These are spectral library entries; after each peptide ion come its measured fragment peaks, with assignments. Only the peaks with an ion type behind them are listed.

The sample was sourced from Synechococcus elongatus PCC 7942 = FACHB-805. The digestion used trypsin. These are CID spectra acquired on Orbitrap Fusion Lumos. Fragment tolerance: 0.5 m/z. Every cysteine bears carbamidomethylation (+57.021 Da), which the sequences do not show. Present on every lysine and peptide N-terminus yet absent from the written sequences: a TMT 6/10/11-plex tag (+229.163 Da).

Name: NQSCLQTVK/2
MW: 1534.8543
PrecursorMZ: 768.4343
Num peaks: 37
344.29 13 b1
376.32 67 y1
377.26 14 y1 iso1
444.29 5 a2
472.33 15 b2
475.46 19 y2
531.27 8 a3
559.31 12 b3
576.47 32 y3
577.37 10 y3 iso1
587.91 7 y8-18^2
701.39 5 b4-18
704.49 30 y4
705.46 12 y4 iso1
719.43 22 b4
720.36 7 b4 iso1
759.76 100 precursor-18^2
817.48 14 y5
818.65 6 y5 iso1
832.58 16 b5
833.38 8 b5 iso1
932.46 5 a6
960.63 31 b6
961.64 15 b6 iso1
977.65 16 y6
1061.60 18 b7
1062.64 11 b7 iso1
1064.63 28 y7
1065.56 10 y7 iso1
1142.70 16 b8-18
1143.62 16 b8-17
1144.69 7 b8-17 iso1
1160.53 29 b8
1161.56 20 b8 iso1
1175.70 7 y8-17
1192.80 10 y8
1193.87 6 y8 iso1
Conf.: 99%

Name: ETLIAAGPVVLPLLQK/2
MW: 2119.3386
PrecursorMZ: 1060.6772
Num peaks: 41
376.20 6 y1
460.31 16 b2
504.46 9 y2
545.33 7 a3
555.37 4 b3-18
573.37 37 b3
574.36 6 b3 iso1
617.51 7 y3
658.43 8 a4
686.45 51 b4
687.40 14 b4 iso1
757.49 62 b5
758.52 19 b5 iso1
800.53 4 a6
827.57 61 y5
828.53 100 b6
829.54 26 b6 iso1
867.60 3 b7-18
885.54 50 b7
886.54 15 b7 iso1
940.66 29 y6
941.64 10 y6 iso1
1039.72 14 y7
1040.89 6 y7 iso1
1081.70 7 b9
1082.71 4 b9 iso1
1180.69 21 b10
1181.80 12 b10 iso1
1235.84 45 y9
1236.86 32 y9 iso1
1292.81 51 y10
1293.82 54 b11
1294.86 22 b11 iso1
1363.93 36 y11
1364.88 22 y11 iso1
1434.92 39 y12
1436.00 30 y12 iso1
1548.07 10 y13
1549.00 7 y13 iso1
1762.15 4 y15
1763.22 3 y15 iso1
Conf.: 99%

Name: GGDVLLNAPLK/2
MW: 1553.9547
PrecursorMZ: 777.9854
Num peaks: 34
287.29 3 b1
376.22 26 y1
377.35 4 y1 iso1
459.21 82 b3
460.30 16 b3 iso1
489.40 5 y2
530.26 2 a4
558.26 23 b4
559.36 5 b4 iso1
586.40 100 y3
587.42 27 y3 iso1
657.44 30 y4
658.46 13 y4 iso1
671.40 47 b5
672.38 12 b5 iso1
754.44 9 y5-17
771.47 20 y5
772.41 2 y5 iso1
784.48 14 b6
785.58 5 b6 iso1
884.56 29 y6
885.63 13 y6 iso1
898.52 38 b7
899.53 20 b7 iso1
951.54 2 b8-18
969.53 48 b8
970.61 24 b8 iso1
997.64 17 y7
998.70 9 y7 iso1
1096.70 40 y8
1097.69 24 y8 iso1
1151.67 2 a10
1179.70 9 b10
1180.65 7 b10 iso1
Conf.: 99%